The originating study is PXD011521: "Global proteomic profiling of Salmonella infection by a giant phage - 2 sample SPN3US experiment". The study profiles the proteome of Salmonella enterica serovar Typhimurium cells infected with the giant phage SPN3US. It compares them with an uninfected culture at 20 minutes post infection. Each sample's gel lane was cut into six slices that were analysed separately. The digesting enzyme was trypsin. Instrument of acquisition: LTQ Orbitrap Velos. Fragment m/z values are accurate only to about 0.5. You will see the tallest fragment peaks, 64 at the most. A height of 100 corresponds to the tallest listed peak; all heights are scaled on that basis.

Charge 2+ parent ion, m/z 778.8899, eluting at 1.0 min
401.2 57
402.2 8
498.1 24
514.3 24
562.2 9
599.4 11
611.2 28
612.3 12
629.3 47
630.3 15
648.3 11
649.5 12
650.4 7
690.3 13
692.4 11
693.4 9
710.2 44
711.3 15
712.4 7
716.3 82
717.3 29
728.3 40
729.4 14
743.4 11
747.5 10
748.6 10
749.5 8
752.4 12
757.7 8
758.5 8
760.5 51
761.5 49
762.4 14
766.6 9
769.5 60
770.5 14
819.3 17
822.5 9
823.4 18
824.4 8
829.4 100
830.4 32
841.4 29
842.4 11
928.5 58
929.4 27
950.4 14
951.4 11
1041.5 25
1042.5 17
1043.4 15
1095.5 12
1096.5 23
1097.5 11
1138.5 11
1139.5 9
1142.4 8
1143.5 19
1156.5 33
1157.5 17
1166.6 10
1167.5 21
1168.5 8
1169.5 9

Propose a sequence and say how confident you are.
1. EEEGALVISDLPER (confidence 99%)

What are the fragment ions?
401.2: y3
402.2: y3 isotope
498.1: b5-H2O
514.3: y4
611.2: b6-H2O or y5-H2O
629.3: y5 or b6
710.2: b7-H2O
711.3: b7-H2O isotope
716.3: y6
717.3: y6 isotope
728.3: b7
729.4: b7 isotope
769.5: precursor-H2O²⁺
823.4: b8-H2O
829.4: y7
830.4: y7 isotope
841.4: b8
842.4: b8 isotope
928.5: y8
929.4: y8 isotope
1041.5: y9
1042.5: y9 isotope
1095.5: y10-NH3
1138.5: b11-H2O
1139.5: b11-H2O isotope
1156.5: b11
1157.5: b11 isotope
1169.5: y11

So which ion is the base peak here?
m/z 829.4 is assigned as y7, that is, the last 7 residues (ISDLPER), charge 1+.

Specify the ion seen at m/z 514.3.
The ion y4 accounts for m/z 514.3: the last 4 residues (LPER), charge 1+.